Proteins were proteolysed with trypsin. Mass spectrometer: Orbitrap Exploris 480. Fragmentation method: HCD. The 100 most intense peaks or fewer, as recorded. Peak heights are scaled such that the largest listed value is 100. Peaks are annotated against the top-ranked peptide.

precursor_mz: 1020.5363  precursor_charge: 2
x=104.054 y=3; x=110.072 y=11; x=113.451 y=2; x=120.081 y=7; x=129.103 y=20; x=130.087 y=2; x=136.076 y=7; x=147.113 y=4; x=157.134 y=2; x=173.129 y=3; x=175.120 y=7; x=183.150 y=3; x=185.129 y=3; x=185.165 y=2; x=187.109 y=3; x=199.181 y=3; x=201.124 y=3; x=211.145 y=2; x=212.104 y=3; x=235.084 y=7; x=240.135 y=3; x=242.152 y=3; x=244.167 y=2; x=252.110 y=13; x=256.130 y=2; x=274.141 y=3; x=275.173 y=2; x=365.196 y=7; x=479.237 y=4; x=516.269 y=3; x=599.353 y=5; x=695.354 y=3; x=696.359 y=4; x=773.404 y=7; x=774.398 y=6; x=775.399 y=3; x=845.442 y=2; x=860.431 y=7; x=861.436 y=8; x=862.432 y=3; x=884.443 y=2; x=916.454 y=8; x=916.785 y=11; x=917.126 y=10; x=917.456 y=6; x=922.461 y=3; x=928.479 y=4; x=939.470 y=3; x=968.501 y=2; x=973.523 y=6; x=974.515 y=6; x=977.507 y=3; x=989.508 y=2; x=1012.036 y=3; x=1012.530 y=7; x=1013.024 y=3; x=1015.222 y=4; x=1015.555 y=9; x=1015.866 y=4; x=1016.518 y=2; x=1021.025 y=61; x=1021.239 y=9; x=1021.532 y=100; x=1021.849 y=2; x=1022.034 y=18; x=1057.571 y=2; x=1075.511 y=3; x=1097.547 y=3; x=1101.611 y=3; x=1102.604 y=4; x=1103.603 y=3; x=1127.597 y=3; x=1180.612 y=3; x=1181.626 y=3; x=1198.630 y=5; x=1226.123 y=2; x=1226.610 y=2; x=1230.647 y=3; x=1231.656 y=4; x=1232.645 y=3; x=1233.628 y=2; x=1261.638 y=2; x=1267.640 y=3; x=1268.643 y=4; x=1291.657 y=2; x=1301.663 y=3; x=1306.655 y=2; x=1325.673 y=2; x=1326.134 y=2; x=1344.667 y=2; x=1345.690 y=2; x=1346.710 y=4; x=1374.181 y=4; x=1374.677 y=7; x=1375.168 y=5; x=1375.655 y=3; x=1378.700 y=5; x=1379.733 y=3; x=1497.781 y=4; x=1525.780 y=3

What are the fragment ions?
104.054 = imm. M; 120.081 = imm. F; 175.120 = y1; 187.109 = b2; 256.130 = b3-H2O; 274.141 = b3; 516.269 = b5; 773.404 = y7; 860.431 = y8; 861.436 = y8 isotope; 862.432 = y8 2nd isotope; 968.501 = y17-NH3^2; 973.523 = y9; 1012.036 = precursor-NH3^2; 1012.530 = precursor-NH3^2 isotope; 1013.024 = precursor-NH3^2 2nd isotope; 1101.611 = y10; 1180.612 = b10; 1181.626 = b10 isotope; 1230.647 = y11; 1231.656 = y11 isotope; 1267.640 = b11; 1268.643 = b11 isotope; 1346.710 = b12-H2O

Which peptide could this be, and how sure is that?
1. SVSLEFFEKLSPGLAMER (99%)

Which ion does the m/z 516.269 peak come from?
The identity of the m/z 516.269 peak is b5: the first 5 residues (SVSLE), charge 1+.

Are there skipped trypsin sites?
Missed cleavage count: 1; located after K9.